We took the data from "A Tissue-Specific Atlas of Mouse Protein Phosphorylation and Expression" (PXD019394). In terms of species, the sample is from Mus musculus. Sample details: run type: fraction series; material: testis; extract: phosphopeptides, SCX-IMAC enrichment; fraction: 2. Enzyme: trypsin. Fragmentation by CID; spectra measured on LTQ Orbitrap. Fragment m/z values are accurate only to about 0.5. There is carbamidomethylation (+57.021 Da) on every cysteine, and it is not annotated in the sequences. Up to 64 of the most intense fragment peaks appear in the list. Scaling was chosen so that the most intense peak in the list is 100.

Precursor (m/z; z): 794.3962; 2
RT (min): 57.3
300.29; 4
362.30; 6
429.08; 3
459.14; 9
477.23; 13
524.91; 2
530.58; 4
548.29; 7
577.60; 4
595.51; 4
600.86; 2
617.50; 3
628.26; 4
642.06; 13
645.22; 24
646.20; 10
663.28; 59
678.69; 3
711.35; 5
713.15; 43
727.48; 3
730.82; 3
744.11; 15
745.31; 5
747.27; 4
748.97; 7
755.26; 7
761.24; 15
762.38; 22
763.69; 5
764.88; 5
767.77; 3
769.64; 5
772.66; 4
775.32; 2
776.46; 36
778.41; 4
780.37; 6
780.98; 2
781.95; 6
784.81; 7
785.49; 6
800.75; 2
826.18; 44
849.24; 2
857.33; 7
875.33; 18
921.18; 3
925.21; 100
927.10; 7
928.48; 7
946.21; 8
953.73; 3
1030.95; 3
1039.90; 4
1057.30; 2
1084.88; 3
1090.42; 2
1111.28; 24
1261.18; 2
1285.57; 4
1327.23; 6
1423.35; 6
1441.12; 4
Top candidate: [Carbamyl]-GLADELALVDADTNK (90%)
Modified residues: carbamylation on the N-terminus
Calculated monoisotopic mass: 1586.7788 Da
Error: -0.6 ppm
Bonds covered: 6 of 14
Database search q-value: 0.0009
Ions assigned:
300.29; 4 (n/a)
362.30; 6 (n/a)
429.08; 3 (n/a)
459.14; 9 (y4-H2O)
477.23; 13 (y4)
524.91; 2 (n/a)
530.58; 4 (n/a)
548.29; 7 (y5)
577.60; 4 (n/a)
595.51; 4 (n/a)
600.86; 2 (n/a)
617.50; 3 (n/a)
628.26; 4 (n/a)
642.06; 13 (b6)
645.22; 24 (y6-H2O)
646.20; 10 (y6-H2O isotope)
663.28; 59 (y6)
678.69; 3 (n/a)
711.35; 5 (n/a)
713.15; 43 (b7)
727.48; 3 (n/a)
730.82; 3 (n/a)
744.11; 15 (y7-H2O or y14++)
745.31; 5 (n/a)
747.27; 4 (n/a)
748.97; 7 (n/a)
755.26; 7 (n/a)
761.24; 15 (n/a)
762.38; 22 (y7)
763.69; 5 (n/a)
764.88; 5 (n/a)
767.77; 3 (n/a)
769.64; 5 (n/a)
772.66; 4 (n/a)
775.32; 2 (n/a)
776.46; 36 (n/a)
778.41; 4 (n/a)
780.37; 6 (n/a)
780.98; 2 (n/a)
781.95; 6 (n/a)
784.81; 7 (n/a)
785.49; 6 (n/a)
800.75; 2 (n/a)
826.18; 44 (b8)
849.24; 2 (n/a)
857.33; 7 (y8-H2O)
875.33; 18 (y8)
921.18; 3 (n/a)
925.21; 100 (b9)
927.10; 7 (n/a)
928.48; 7 (n/a)
946.21; 8 (y9)
953.73; 3 (n/a)
1030.95; 3 (n/a)
1039.90; 4 (n/a)
1057.30; 2 (n/a)
1084.88; 3 (n/a)
1090.42; 2 (n/a)
1111.28; 24 (b11)
1261.18; 2 (n/a)
1285.57; 4 (y12-H2O)
1327.23; 6 (n/a)
1423.35; 6 (b14-H2O)
1441.12; 4 (n/a)